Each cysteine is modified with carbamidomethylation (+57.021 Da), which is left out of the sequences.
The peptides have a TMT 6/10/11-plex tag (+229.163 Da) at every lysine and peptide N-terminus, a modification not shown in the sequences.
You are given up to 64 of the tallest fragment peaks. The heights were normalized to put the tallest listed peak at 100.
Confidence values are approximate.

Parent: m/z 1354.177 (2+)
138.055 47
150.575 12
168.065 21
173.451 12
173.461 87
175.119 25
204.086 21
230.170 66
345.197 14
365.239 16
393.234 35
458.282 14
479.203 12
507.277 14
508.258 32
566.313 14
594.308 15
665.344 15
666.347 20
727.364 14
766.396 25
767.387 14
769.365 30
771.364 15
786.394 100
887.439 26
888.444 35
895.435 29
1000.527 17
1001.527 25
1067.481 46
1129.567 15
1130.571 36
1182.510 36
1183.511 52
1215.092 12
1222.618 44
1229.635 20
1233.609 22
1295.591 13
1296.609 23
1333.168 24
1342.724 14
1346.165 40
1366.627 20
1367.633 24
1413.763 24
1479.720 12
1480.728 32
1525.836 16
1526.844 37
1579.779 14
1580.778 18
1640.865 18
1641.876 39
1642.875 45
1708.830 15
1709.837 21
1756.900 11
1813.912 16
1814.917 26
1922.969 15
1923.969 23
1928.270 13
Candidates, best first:
  YNSATEGN[Deamidated]DIALVEITPPISCGR, probability 99%
Elemental formula: C113[13C]4H188N29[15N]O41S; Theoretical neutral mass: 2706.3374 Da; From protein: Acrosin (ACR, P10323); Position in protein: 134-156
Fragment annotation:
mz,ion
175.119,y1 +R
479.203,y4 +SCG
786.394,y7 +PPI
887.439,y8 +T
1000.527,y9 +I
1129.567,y10 +E
1525.836,y14
1640.865,y15 +D
393.234,b1 +Y
507.277,b2 +N
594.308,b3 +S
665.344,b4 +A
766.396,b5 +T
895.435,b6 +E
1067.481,b8 +GN[Deamidated]
1182.510,b9 +D
1295.591,b10 +I
1366.627,b11 +A
1479.720,b12 +L
769.365,y7-NH3
365.239,a1
566.313,a3
230.170,intact tag
1183.511,b9 13C
1367.633,b11 13C

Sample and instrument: Sample origin: Homo sapiens. Recorded for this sample: material: sperm from semen; clinical group: normal. Peptides were generated by digestion with trypsin. The measurements used Orbitrap Fusion as the mass spectrometer and HCD for fragmentation.